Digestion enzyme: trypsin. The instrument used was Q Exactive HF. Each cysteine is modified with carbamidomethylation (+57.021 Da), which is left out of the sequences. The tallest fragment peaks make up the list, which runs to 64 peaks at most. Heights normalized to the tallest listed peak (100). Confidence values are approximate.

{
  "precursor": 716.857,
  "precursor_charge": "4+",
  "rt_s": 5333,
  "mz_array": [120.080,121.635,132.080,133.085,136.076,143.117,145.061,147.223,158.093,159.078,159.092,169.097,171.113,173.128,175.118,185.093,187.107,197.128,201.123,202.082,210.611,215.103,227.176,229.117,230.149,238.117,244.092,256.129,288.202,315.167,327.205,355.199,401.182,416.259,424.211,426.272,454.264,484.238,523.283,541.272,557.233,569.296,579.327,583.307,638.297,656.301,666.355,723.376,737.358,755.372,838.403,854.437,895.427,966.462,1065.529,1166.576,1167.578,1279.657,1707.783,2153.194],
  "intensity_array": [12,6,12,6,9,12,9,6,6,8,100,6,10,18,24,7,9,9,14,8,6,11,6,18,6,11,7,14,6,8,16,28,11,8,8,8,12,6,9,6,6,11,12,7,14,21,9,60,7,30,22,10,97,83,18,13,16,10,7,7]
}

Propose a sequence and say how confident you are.
VDWPSAVVEGGSSGSGLLTVAGDGSYQLR (0.99)

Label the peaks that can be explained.
159.092 Imm-W | 895.427 y8 | 966.462 y9 | 723.376 y6 | 755.372 b7 | 355.199 internal PSAV | 175.118 y1 | 838.403 y7 | 656.301 b6 | 229.117 internal VE | 173.128 internal TV-28 | 1065.529 y10 | 1167.578 y11+i | 256.129 internal PSA | 201.123 internal TV | 638.297 b6-18 | 1166.576 y11 | 579.327 y4 | 454.264 internal PSAVV | 143.117 internal AV-28 | 215.103 b2 | 238.117 internal PSA-18 | 401.182 b3 | 171.113 internal AV | 854.437 b8 | 1279.657 y12 | 666.355 y5 | 187.107 a2 | 145.061 internal GS | 136.076 Imm-Y | 159.078 internal SA | 416.259 y3 | 315.167 internal GSGL | 202.082 internal GGS | 583.307 internal PSAVVE | 737.358 b7-18 | 244.092 internal EGG | 185.093 internal PS | 158.093 y1-17 | 227.176 internal LL | 288.202 y2

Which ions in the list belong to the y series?
y1, y2, y3, y4, y5, y6, y7, y8, y9, y10, y11 and y12.

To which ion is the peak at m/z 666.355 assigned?
At m/z 666.355: y5, corresponding to the last 5 residues (SYQLR), charge 1+.

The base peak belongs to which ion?
Identity of m/z 159.092: Imm-W - the immonium ion of tryptophan.